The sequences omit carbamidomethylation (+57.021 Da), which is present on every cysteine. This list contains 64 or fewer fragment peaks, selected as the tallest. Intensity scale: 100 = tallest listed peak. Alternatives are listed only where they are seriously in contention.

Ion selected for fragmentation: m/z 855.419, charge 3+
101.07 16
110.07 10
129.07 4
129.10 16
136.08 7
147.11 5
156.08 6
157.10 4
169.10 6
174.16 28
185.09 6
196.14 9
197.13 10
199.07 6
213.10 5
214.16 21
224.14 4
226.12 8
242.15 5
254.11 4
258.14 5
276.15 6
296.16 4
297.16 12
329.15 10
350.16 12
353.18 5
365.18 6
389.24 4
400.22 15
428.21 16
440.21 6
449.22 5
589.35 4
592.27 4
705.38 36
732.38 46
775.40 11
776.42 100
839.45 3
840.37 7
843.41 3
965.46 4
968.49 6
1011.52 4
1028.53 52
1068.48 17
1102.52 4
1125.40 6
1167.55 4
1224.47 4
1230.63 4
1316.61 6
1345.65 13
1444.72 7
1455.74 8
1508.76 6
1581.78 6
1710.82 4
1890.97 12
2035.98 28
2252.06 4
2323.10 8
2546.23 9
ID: QIASEPLDEHVDYVESYSLIEK
Probability: 99%
Modifications: none; Theoretical neutral mass: 2563.2330 Da; Share of listed intensity explained: 31%; Bonds covered: 15 of 21; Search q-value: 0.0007; Precursor neutral mass: 2563.235 Da; Order not shown by the fragments: Q1-I2, P6-D8, Y13-V14, S16-Y17, S18-L19
Fragment matches: a1 101.07, immonium H 110.07, y1-H2O 129.10, immonium Y 136.08, y1 147.11, a2 214.16, b2-H2O 224.14, b2 242.15, y2-H2O 258.14, y2 276.15, b3-NH3 296.16, y3 389.24, b4 400.22, y5 589.35, internal PLDEH 592.27, y7 839.45, b9-H2O 965.46, y8 968.49, b10-H2O 1102.52, y10 1230.63, b12-H2O 1316.61, y11 1345.65, y12 1444.72, y13 1581.78, y14 1710.82, y17 2035.98, y19 2252.06, y20 2323.10

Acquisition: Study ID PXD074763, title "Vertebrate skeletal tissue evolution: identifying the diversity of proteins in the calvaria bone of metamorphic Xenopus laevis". Source species: Xenopus laevis. The study characterises the protein composition of calvaria (frontoparietal) bone from metamorphic Xenopus laevis tadpoles, to compare variation between sister proteins produced by gene duplication. Bone matrix proteins were extracted sequentially with guanidine (E1) and then EDTA (E2) and analysed by shotgun proteomics. Recorded for this sample: material: calvaria bone (frontoparietal); time: stage NF60 (metamorphic tadpole). Proteolytic enzyme: trypsin. Acquisition was done on Q Exactive HF-X. Processing: isotope clusters collapsed and converted to charge 1; other peaks left as measured.